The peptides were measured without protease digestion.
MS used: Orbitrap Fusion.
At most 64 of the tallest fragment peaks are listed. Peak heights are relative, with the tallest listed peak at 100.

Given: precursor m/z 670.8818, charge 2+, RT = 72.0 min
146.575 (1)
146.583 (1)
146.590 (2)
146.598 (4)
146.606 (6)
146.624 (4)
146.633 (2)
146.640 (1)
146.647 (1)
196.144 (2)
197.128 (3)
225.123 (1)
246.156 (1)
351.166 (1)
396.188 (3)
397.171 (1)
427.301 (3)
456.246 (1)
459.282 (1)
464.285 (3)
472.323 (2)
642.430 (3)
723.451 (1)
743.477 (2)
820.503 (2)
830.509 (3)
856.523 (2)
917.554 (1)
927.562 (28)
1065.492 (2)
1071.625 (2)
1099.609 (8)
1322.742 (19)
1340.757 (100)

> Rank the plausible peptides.
1. QLGDPSTGLLIRA 99%

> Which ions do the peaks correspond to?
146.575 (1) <?>
146.583 (1) <?>
146.590 (2) <?>
146.598 (4) <?>
146.606 (6) <?>
146.624 (4) <?>
146.633 (2) <?>
146.640 (1) <?>
146.647 (1) <?>
196.144 (2) <?>
197.128 (3) <?>
225.123 (1) <b(2)-NH3>
246.156 (1) <y(2)>
351.166 (1) <?>
396.188 (3) <b(4)-H2O>
397.171 (1) <b(4)-NH3>
427.301 (3) <?>
456.246 (1) <int PSTGL>
459.282 (1) <?>
464.285 (3) <y(9)(2+)>
472.323 (2) <y(4)>
642.430 (3) <y(6)>
723.451 (1) <?>
743.477 (2) <y(7)>
820.503 (2) <?>
830.509 (3) <y(8)>
856.523 (2) <?>
917.554 (1) <?>
927.562 (28) <y(9)>
1065.492 (2) <?>
1071.625 (2) <?>
1099.609 (8) <y(11)>
1322.742 (19) <?>
1340.757 (100) <precursor>

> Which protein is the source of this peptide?
tRNA 2'-phosphotransferase 1 (TRPT1, Q86TN4), residues 90 to 102.

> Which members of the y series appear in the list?
y2, y4, y6, y7, y8, y9 and y11.

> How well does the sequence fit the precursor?
Calculated m/z: 670.8803; error: +2.3 ppm.